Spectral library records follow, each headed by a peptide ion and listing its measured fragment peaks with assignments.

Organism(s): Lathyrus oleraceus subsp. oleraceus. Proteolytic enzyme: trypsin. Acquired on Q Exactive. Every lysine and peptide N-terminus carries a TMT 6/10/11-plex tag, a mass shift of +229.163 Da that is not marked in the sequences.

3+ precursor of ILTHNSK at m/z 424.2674
<peaks>
110.072 [999] (immonium H)
111.056 [30]
167.093 [14]
173.150 [42]
186.153 [36]
188.160 [24]
195.087 [18]
211.119 [14] (TH-CO internal)
230.170 [666] (intact tag)
239.114 [17] (TH internal)
247.197 [27]
248.181 [103]
251.248 [397]
252.109 [35] (HN internal)
253.242 [390]
253.255 [381]
255.145 [18]
255.249 [354]
255.261 [267]
257.255 [218]
257.268 [219]
261.269 [174]
273.212 [19]
301.207 [44]
313.243 [15]
315.259 [227] (a1)
319.176 [15]
342.250 [19]
342.270 [35]
343.254 [470] (b1)
349.305 [15]
376.275 [211] (y1)
414.291 [25]
428.344 [46] (a2)
430.286 [50]
445.296 [16] (y2-H2O)
456.338 [485] (b2)
463.308 [276] (y2)
473.291 [18]
501.323 [29]
504.334 [15]
513.358 [137]
513.396 [37]
529.391 [77] (a3)
539.375 [206] (b3-H2O)
557.386 [376] (b3)
559.338 [16] (y3-H2O)
560.324 [123] (y3-NH3)
560.395 [21]
576.336 [17]
577.350 [283] (y3)
588.319 [23]
602.370 [17]
622.418 [19]
630.365 [35]
648.430 [21]
666.447 [67] (a4)
689.453 [24]
691.459 [16]
694.439 [32] (b4)
697.380 [64] (y4-NH3)
714.406 [39] (y4)
808.487 [22] (b5)
846.580 [98]
</peaks>
Assignment confidence: very strong, 99%

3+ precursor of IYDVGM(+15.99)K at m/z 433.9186
<peaks>
110.072 [24]
113.071 [12]
124.039 [94]
136.076 [121] (immonium Y)
149.023 [49]
152.071 [76]
159.076 [17]
173.150 [37]
186.153 [36]
188.037 [27]
230.170 [564] (intact tag)
235.119 [18]
235.668 [20]
248.181 [16]
251.248 [304]
253.242 [332]
253.254 [289]
255.248 [300]
255.261 [138]
257.255 [104]
257.268 [97]
261.269 [81]
313.244 [45]
315.259 [151] (a1)
330.270 [12]
331.218 [25]
331.254 [17]
342.233 [13]
342.270 [17]
343.254 [298] (b1)
344.213 [13]
351.312 [13]
359.212 [82]
359.249 [16] (y1-NH3)
370.228 [25]
373.240 [11]
375.272 [17]
376.275 [568] (y1)
377.205 [13]
385.275 [71]
386.260 [50]
401.233 [30]
430.287 [21]
432.289 [15]
458.281 [60]
459.313 [276] (y2-CH4SO)
478.322 [40] (a2)
489.360 [66]
506.318 [206] (b2)
514.319 [18]
516.335 [453] (y3-CH4SO)
523.311 [25] (y2)
523.345 [26]
527.303 [20]
545.312 [49]
549.360 [60]
580.332 [58] (y3)
604.350 [23]
614.332 [32]
620.341 [24]
621.344 [999] (b3)
632.345 [25]
720.414 [28] (b4)
777.433 [54] (b5)
</peaks>
Assignment confidence: very strong, 99%

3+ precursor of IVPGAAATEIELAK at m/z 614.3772
<peaks>
115.087 [15]
120.081 [27]
136.076 [14]
155.081 [83] (PG internal)
173.092 [20] (AT internal)
173.149 [18]
175.119 [14]
185.092 [19]
188.159 [14]
197.128 [49] (VP internal)
203.102 [28] (TE-CO internal)
213.087 [35] (TE-H2O internal)
215.139 [69] (EI-CO internal)
225.123 [16] (EI-H2O internal)
226.118 [147] (PGA internal)
230.170 [300] (intact tag)
231.097 [65] (TE internal)
243.134 [75] (EI internal)
248.181 [13]
253.248 [360]
255.252 [302]
256.129 [21]
257.261 [222]
259.270 [116]
284.124 [29]
297.156 [37] (PGAA internal)
315.259 [88] (a1)
331.254 [15]
342.270 [15]
343.254 [271] (b1)
359.249 [13] (y1-NH3)
363.166 [12]
368.193 [18] (PGAAA internal)
375.272 [11]
376.275 [411] (y1)
414.327 [39] (a2)
441.320 [24]
442.323 [500] (b2)
446.310 [18]
447.313 [524] (y2)
451.230 [32]
560.397 [293] (y3)
596.396 [338] (b4)
598.283 [12]
639.438 [103] (a5)
653.324 [14]
666.429 [18]
667.434 [999] (b5)
671.428 [49] (y4-H2O)
689.439 [227] (y4)
710.477 [39] (a6)
737.467 [11]
738.471 [637] (b6)
802.523 [94] (y5)
809.508 [189] (b7)
866.528 [14]
874.536 [33]
892.545 [239] (b8-H2O)
910.555 [98] (b8)
931.564 [17] (y6)
993.591 [63]
1011.603 [15] (a9)
1021.586 [86] (b9-H2O)
1039.597 [120] (b9)
</peaks>
Assignment confidence: very strong, 99%

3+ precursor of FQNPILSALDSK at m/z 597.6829
<peaks>
120.081 [20] (immonium F)
136.076 [24]
157.133 [14]
169.133 [14]
183.113 [18] (LS-H2O internal)
183.149 [62] (PI-CO internal)
201.123 [11] (LS internal)
211.144 [12] (PI internal)
226.082 [18]
230.170 [133] (intact tag)
253.243 [198]
254.150 [10]
255.249 [164]
257.266 [112]
259.273 [70]
317.113 [12]
349.243 [22] (a1)
376.275 [90] (y1)
377.238 [72] (b1)
394.264 [17]
463.308 [243] (y2)
477.301 [31] (a2)
505.297 [231] (b2)
557.348 [27]
560.324 [21] (y3-H2O)
574.318 [34]
578.335 [178] (y3)
591.344 [92] (a3)
602.313 [17] (b3-NH3)
618.338 [21]
619.340 [999] (b3)
670.433 [16]
671.370 [33]
691.419 [79] (y4)
716.392 [86] (b4)
762.455 [23] (y5)
769.499 [16]
784.457 [77]
801.482 [99] (a5)
829.477 [99] (b5)
849.488 [56] (y6)
942.561 [16] (b6)
962.573 [39] (y7)
1011.576 [21] (b7-H2O)
</peaks>
Assignment confidence: strong, 90%

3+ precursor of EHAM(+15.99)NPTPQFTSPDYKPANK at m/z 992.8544
<peaks>
110.072 [78] (immonium H)
115.087 [53]
171.113 [44] (PT-CO internal)
173.150 [63]
181.104 [45]
186.153 [45]
188.160 [33]
198.124 [49] (PQ-CO internal)
199.108 [30] (PT internal)
209.103 [74] (HA internal)
212.103 [27] (NP internal)
226.118 [269] (PQ internal)
230.170 [839] (intact tag)
253.248 [999]
255.255 [913]
257.262 [639]
259.268 [300]
313.244 [51]
325.677 [26]
331.217 [129] (a1)
351.311 [27]
359.212 [334] (b1)
373.186 [84] (PQF internal)
376.275 [107] (y1)
386.260 [92]
406.183 [37] (b5-NH3 2+)
456.224 [42]
468.277 [290] (a2)
474.235 [27] (TPQF internal)
490.318 [122] (y2)
496.272 [478] (b2)
521.329 [94] (YK internal)
539.314 [118] (a3)
561.356 [70] (y3)
567.308 [376] (b3)
650.346 [159] (b4-CH4SO)
658.408 [823] (y4)
667.372 [62]
710.377 [64]
714.345 [118] (b4)
719.369 [35]
733.406 [57] (PDYK internal)
736.394 [105]
747.366 [30]
764.388 [554] (b5-CH4SO)
820.440 [37]
828.387 [272] (b5)
861.438 [77] (b6-CH4SO)
918.467 [37]
934.493 [49]
944.478 [147]
962.489 [76] (b7-CH4SO)
1007.576 [35]
1008.477 [58] (b7-H2O)
1015.664 [132] (y5)
1023.608 [39]
1178.733 [489] (y6)
1235.693 [37]
1293.669 [33]
1390.812 [254] (y8)
1477.856 [109]
1578.888 [60] (y10)
1725.958 [53] (y11)
1951.070 [165] (y13)
</peaks>
Assignment confidence: very strong, 99%

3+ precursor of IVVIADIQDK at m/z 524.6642
<peaks>
136.076 [64]
157.133 [29] (IA-CO internal)
173.150 [27]
175.119 [65]
181.061 [28]
185.129 [23] (IA internal)
186.153 [17]
187.071 [23] (AD internal)
188.160 [27]
199.071 [21]
201.123 [99]
227.066 [25]
227.103 [21]
230.170 [500] (intact tag)
244.093 [15] (QD internal)
248.181 [15]
253.249 [367]
254.150 [15]
255.258 [411]
257.261 [373]
259.267 [279]
300.155 [32] (IAD internal)
315.259 [174] (a1)
331.254 [16]
342.270 [21]
343.254 [397] (b1)
351.312 [25]
373.177 [15]
375.273 [17]
376.276 [577] (y1)
377.239 [20]
382.509 [15]
414.328 [53] (a2)
441.318 [14]
441.340 [15]
442.323 [685] (b2)
461.237 [16]
473.292 [16] (y2-H2O)
491.303 [376] (y2)
513.396 [80] (a3)
532.311 [15]
540.301 [19]
540.388 [24]
541.391 [999] (b3)
559.264 [18]
560.305 [32]
562.376 [14]
573.263 [28]
601.351 [135] (y3-H2O)
602.334 [184] (y3-NH3)
619.361 [278] (y3)
626.483 [30] (a4)
629.328 [24]
647.338 [70]
654.475 [370] (b4)
715.442 [15]
725.512 [113] (b5)
732.438 [26] (y4)
760.419 [21]
840.539 [464] (b6)
889.493 [15]
890.489 [46]
892.503 [31]
1047.618 [124]
</peaks>
Assignment confidence: very strong, 99%